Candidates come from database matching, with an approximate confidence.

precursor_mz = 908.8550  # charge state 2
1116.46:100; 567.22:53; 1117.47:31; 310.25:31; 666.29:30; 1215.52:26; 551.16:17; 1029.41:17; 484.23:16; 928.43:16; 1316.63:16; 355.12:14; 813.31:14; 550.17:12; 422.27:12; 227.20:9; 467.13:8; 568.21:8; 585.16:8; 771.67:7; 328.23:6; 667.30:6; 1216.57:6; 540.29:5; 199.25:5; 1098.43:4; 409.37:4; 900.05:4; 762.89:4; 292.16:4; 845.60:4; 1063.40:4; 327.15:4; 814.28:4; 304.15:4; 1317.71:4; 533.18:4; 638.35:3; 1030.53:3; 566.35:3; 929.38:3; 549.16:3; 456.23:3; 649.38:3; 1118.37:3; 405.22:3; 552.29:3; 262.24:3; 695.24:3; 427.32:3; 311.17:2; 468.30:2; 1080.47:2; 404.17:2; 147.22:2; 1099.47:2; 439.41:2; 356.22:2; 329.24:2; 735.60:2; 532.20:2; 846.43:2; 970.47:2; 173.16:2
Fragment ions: 147.22 y1 | 262.24 y2 | 422.27 y3 | 551.16 y4 | 666.29 y5 | 813.31 y6 | 928.43 y7 | 1029.41 y8 | 1116.46 y9 | 1215.52 y10 | 1316.63 y11 | 404.17 y3-H2O | 405.22 y3-NH3 | 533.18 y4-H2O | 1098.43 y9-H2O | 355.12 b3-NH3 | 484.23 b4-NH3 | 585.16 b5-NH3 | 900.05 p-H2O++ | 356.22 b3-NH3 isotope | 552.29 y4 isotope | 667.30 y5 isotope | 814.28 y6 isotope | 929.38 y7 isotope | 1030.53 y8 isotope | 1117.47 y9 isotope | 1216.57 y10 isotope | 1317.71 y11 isotope
Top hit: C[Carbamidomethyl]NPETVSTDFDEC[Carbamidomethyl]DK
Assignment confidence: 99%
Mods: carbamidomethylation on C1 and carbamidomethylation on C13
Precursor error: +1.5 ppm
Cleavages seen: 11 of 14
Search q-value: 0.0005
Taxon: Homo sapiens
Peptide ends: one end was not made by the enzyme
Stretches of unproven order: C1-E4

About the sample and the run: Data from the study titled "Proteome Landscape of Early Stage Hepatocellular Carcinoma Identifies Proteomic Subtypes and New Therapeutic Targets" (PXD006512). The sample under study is from Homo sapiens. Proteins were subjected to digestion with trypsin. The spectra come from Orbitrap Fusion, and fragmentation was by HCD. Fragment m/z values are accurate only to about 0.5.